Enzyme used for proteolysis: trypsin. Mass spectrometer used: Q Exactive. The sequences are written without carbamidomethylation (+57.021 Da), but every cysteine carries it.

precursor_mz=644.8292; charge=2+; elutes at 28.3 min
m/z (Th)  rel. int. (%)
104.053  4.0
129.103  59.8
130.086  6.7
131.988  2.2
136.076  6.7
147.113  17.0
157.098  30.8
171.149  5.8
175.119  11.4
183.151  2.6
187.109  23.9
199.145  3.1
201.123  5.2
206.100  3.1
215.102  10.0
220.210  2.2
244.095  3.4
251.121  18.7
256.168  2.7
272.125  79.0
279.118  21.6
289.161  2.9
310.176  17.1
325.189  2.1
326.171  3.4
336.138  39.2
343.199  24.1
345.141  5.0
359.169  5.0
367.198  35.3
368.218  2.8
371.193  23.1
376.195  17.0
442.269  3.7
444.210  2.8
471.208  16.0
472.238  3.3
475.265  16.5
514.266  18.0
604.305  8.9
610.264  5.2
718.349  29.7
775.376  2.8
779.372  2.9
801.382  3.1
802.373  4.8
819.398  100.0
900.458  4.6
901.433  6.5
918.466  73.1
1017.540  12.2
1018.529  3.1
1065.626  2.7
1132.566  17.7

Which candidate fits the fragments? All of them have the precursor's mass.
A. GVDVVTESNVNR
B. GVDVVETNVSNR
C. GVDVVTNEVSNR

GVDVVTNEVSNR, candidate C.

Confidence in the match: 0.99
Interpreted peaks:
819.398  y7
272.125  b3
918.466  y8
129.103  a2
157.098  b2
718.349  y6
343.199  a4
187.109  int(VS)
371.193  b4
1132.566  y10
376.195  y3
475.265  y4
1017.540  y9
175.119  y1
215.102  int(VD)
604.305  y5
901.433  y8-NH3
171.149  int(VV-CO)
201.123  int(VT)
345.141  int(TNE)
359.169  y3-NH3
802.373  y7-NH3
900.458  y8-H2O
244.095  int(NE)
199.145  int(VV)
801.382  y7-H2O
289.161  y2
444.210  int(VTNE)